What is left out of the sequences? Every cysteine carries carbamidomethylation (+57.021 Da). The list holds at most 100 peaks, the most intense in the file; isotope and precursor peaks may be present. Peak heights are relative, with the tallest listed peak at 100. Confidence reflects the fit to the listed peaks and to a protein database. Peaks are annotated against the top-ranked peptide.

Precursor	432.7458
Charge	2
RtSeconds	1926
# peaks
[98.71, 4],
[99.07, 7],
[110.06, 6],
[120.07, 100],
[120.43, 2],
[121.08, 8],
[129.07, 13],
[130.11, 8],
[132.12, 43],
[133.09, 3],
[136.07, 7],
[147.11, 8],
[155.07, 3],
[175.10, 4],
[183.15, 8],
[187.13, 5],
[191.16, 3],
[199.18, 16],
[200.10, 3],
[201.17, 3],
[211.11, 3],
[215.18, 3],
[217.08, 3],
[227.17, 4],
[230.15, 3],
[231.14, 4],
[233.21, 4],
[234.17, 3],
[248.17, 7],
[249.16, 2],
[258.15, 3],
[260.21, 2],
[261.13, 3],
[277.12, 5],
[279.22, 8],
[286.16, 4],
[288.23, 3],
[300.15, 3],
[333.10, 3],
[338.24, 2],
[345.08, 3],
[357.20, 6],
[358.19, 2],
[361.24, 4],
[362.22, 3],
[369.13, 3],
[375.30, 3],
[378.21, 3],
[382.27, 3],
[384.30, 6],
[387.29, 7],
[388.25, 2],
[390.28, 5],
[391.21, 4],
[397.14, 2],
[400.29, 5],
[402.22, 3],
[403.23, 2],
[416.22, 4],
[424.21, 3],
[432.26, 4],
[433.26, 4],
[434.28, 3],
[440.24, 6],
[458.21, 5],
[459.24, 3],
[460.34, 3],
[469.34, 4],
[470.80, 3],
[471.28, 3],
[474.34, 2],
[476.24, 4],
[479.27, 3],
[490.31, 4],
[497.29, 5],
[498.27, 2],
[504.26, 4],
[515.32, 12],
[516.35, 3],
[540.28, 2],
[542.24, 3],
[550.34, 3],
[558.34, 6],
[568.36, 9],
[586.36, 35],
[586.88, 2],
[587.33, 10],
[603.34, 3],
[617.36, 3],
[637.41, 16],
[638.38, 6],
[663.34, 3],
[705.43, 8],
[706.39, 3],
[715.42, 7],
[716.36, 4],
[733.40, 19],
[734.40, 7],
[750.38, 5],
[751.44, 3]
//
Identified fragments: y1+ +I (132.12) | y2+ +F (279.22) | b2+ +KT (230.15) | b4+ +GL (400.29) | b5+ +D (515.32) | b6+ +A (586.36) | b7+ +F (733.40) | y6-H2O+ (617.36) | b4-H2O+ (382.27) | b5-H2O+ (497.29) | b6-H2O+ (568.36) | b7-H2O+ (715.42) | F immonium (120.07) | b5+ isotope (516.35) | b7+ isotope (734.40)
Proposed peptides: {"KTGLDAFI": "99%"}
Chemical formula: C40H65N9O12 | Monoisotopic mass: 863.4753 Da | Precursor mass error: +2.1 ppm | Explained intensity: 41% | Bond coverage: 5 of 7 | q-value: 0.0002 | From protein: DEAD/DEAH box helicase domain protein (Nmar_0944, A9A2C9) | Location: 495-502 | Taxon: Nitrosopumilus maritimus | Precursor neutral mass: 863.477 Da

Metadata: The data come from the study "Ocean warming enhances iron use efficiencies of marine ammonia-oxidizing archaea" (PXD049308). Material from Nitrosopumilus maritimus SCM1 was analysed. The sample: strain: SCM1; material: whole cells; medium: trace metal clean medium with 1 mM ammonia. Digestion of the proteins employed trypsin. Acquisition was done on Orbitrap Fusion. Fragment tolerance: 0.5 m/z.